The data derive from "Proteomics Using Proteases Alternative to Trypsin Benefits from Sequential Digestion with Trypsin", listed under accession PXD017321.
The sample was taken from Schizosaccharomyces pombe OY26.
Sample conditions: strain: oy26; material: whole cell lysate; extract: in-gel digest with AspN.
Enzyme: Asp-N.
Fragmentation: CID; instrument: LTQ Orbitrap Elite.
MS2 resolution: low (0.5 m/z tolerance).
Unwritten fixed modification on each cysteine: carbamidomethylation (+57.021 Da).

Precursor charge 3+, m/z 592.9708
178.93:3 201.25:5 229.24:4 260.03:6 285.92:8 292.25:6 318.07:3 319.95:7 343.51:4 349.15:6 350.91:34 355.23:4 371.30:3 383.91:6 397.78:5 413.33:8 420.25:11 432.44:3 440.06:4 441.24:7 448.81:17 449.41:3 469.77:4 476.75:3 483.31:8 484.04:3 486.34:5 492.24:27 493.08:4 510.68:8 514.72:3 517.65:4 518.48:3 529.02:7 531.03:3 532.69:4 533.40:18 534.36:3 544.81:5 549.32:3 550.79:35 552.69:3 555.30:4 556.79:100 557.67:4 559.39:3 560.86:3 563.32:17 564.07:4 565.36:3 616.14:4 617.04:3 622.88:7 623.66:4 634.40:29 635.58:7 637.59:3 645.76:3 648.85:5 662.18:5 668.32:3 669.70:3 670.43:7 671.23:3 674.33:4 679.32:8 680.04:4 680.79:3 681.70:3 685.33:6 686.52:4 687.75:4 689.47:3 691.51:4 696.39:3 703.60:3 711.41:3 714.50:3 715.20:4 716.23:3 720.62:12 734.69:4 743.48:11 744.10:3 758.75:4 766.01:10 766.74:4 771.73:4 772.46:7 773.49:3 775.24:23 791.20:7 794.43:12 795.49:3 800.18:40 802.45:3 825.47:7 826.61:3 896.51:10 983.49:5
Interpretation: DLTRPLEASCTLKLC (confidence 99%)
Molecular formula: C74H129N21O25S2
Error: -0.2 ppm
Matched intensity: 36%
Cleavages seen: 11 of 14
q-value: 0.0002
Residues the ladder does not order: D1-L2, T3-R4, P5-L6
Fragment ions:
m/z 229.24: b2
m/z 420.25: y3
m/z 448.81: b8++
m/z 486.34: b4
m/z 492.24: b9++
m/z 533.40: y4
m/z 534.36: y4 isotope
m/z 563.32: b10-H2O++
m/z 565.36: b5-H2O
m/z 634.40: y5
m/z 635.58: y5 isotope
m/z 679.32: b12++ or b6-NH3
m/z 696.39: b6
m/z 743.48: b13++
m/z 766.01: y13-H2O++
m/z 775.24: y13++
m/z 794.43: y6
m/z 795.49: y6 isotope
m/z 800.18: b14++
m/z 825.47: b7
m/z 826.61: b7 isotope
m/z 896.51: b8
m/z 983.49: b9